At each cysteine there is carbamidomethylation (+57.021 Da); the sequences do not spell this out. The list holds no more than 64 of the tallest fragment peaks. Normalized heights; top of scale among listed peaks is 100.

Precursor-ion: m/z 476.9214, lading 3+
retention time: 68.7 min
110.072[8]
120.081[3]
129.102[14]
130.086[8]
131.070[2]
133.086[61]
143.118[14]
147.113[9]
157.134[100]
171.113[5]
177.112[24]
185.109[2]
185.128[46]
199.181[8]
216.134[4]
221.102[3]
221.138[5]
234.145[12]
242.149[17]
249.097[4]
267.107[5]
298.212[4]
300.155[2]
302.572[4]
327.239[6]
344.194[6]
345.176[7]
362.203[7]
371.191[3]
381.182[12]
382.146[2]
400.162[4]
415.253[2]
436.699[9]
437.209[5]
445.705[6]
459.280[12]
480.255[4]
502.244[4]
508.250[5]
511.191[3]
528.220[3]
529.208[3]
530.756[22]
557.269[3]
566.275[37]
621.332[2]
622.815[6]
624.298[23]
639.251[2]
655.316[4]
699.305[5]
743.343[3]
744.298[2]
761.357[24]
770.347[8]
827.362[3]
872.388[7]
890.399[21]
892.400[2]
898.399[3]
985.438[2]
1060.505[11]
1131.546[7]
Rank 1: ALIAGIEHFDQSK
Certainty: confident
Also possible: nothing close
Modifications: none | Chemical formula: C64H101N17O20 | Theoretical neutral mass: 1427.7409 Da | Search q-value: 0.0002 | Protein's organism: Tenebrio molitor | Precursor neutral mass: 1427.742 Da | Residues the ladder does not order: A1-L2, F9-D10
Peak labels:
a2: 157.134
b2: 185.128
y10^2+: 566.275
y6: 761.357
y5: 624.298
y9^2+: 530.756
y7: 890.399
internal IAG: 242.149
internal GI-CO: 143.118
y1-H2O: 129.102
y2: 234.145
y6^2+: 381.182
y9: 1060.505
y1: 147.113
y7-H2O^2+: 436.699
y1-NH3: 130.086
H immonium: 110.072
y3: 362.203
y10: 1131.546
y7-H2O: 872.388
y3-NH3: 345.176
y3-H2O: 344.194
y11^2+: 622.815
y7^2+: 445.705
internal GI: 171.113
internal EH: 267.107
internal HFD: 400.162
b3: 298.212
internal EH-H2O: 249.097
y2-H2O: 216.134
y8^2+: 502.244
internal HFDQ: 528.220
y10-H2O^2+: 557.269
y6-H2O: 743.343
internal EHFD: 529.208
internal AGIE: 371.191
F immonium: 120.081
internal GIE: 300.155

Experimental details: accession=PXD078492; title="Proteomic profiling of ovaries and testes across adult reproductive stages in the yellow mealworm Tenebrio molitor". Derived from Tenebrio molitor. The study profiles the proteomes of adult yellow mealworm gonads to follow reproductive ageing. Ovaries and testes were taken from one eclosion cohort at 1, 20 and 50 days after eclosion: newly emerged adults, peak oviposition and post-peak. Sample conditions: material: ovary; time: 1 days post-eclosion. Digestion protease: trypsin. Fragmentation by HCD; spectra measured on Q Exactive HF.